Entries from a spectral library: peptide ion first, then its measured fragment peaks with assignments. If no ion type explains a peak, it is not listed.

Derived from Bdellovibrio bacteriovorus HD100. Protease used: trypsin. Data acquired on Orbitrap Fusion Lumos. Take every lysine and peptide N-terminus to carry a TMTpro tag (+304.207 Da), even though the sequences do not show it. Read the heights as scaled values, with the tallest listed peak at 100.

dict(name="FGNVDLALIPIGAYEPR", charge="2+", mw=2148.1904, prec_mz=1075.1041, ms2=[(1312.7574, 44, "y12"), (1248.7308, 28, "b9 M+1"), (1247.7263, 23, "b9"), (1134.6437, 51, "b8"), (1021.5620, 32, "b7"), (950.5301, 20, "b6"), (902.4675, 100, "y8"), (837.4423, 58, "b5"), (722.4109, 18, "b4"), (694.4197, 15, "a4"), (631.3078, 23, "int. PIGAYE"), (623.3492, 30, "b3"), (452.2821, 32, "b1"), (424.2866, 20, "a1"), (272.1711, 75, "y2")])
Certainty: 0.99

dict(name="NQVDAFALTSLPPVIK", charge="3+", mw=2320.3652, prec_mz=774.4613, ms2=[(1333.7019, 6, "b10-H2O"), (1163.6293, 9, "b8"), (1050.5509, 41, "b7"), (979.5148, 23, "b6"), (951.5172, 4, "a6"), (857.5759, 100, "y5"), (832.4467, 59, "b5"), (761.4107, 22, "b4"), (760.5228, 25, "y4"), (663.4713, 10, "y3"), (646.3812, 8, "b3"), (564.4032, 25, "y2"), (547.3151, 12, "b2"), (451.3194, 32, "y1"), (429.2917, 86, "y5(2+)"), (407.2647, 5, "int. LPPV"), (380.7652, 13, "y4(2+)"), (305.2143, 4, "intact tag"), (294.1807, 5, "int. PPV"), (120.0804, 28, "immonium F")])
Certainty: 0.99

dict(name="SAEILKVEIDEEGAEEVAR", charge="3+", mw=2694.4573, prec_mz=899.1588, ms2=[(1445.6677, 57, "y13"), (1346.6088, 65, "y12"), (1217.5569, 50, "y11"), (1104.4775, 36, "y10"), (989.4503, 100, "y9"), (939.4897, 22, "y14(2+)"), (919.0337, 27, "b11(2+) M+1"), (918.5375, 22, "b11(2+)"), (893.4883, 35, "p-NH3(3+)"), (854.0125, 46, "b10(2+)"), (818.4973, 36, "b5"), (796.4970, 30, "b9(2+)"), (739.9547, 77, "b8(2+)"), (731.3659, 75, "y7"), (705.4110, 82, "b4"), (675.4355, 63, "b7(2+)"), (625.9009, 66, "b6(2+)"), (592.3241, 66, "b3"), (474.2654, 32, "y4"), (463.2825, 28, "b2"), (345.2247, 23, "y3"), (305.2145, 32, "intact tag")])
Certainty: 0.99

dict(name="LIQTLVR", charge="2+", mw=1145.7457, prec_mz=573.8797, ms2=[(873.5692, 56, "b5"), (855.5633, 13, "b5-H2O"), (760.4860, 100, "b4"), (742.4766, 32, "b4-H2O"), (729.4584, 55, "y6"), (659.4380, 71, "b3"), (616.3763, 16, "y5"), (599.3488, 21, "y5-NH3"), (564.8737, 13, "p-H2O(2+)"), (531.3802, 78, "b2"), (488.3167, 14, "y4"), (418.2967, 69, "b1"), (390.3022, 14, "a1"), (387.2700, 17, "y3"), (370.2434, 19, "y3-NH3"), (343.1968, 16, "int. IQT"), (325.1862, 12, "int. IQT-H2O"), (305.2141, 24, "intact tag"), (274.1872, 15, "y2"), (257.1600, 26, "y2-NH3")])
Certainty: 0.99

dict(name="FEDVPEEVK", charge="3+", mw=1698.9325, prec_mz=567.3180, ms2=[(808.4681, 14, "y4"), (795.4177, 32, "b4"), (767.4214, 9, "a4"), (696.3516, 100, "b3"), (679.4311, 28, "y3"), (661.4183, 13, "y3-H2O"), (581.3263, 13, "b2"), (550.3882, 24, "y2"), (452.2825, 17, "b1"), (451.3202, 80, "y1"), (356.1454, 12, "int. PEE"), (305.2144, 24, "intact tag")])
Certainty: 0.99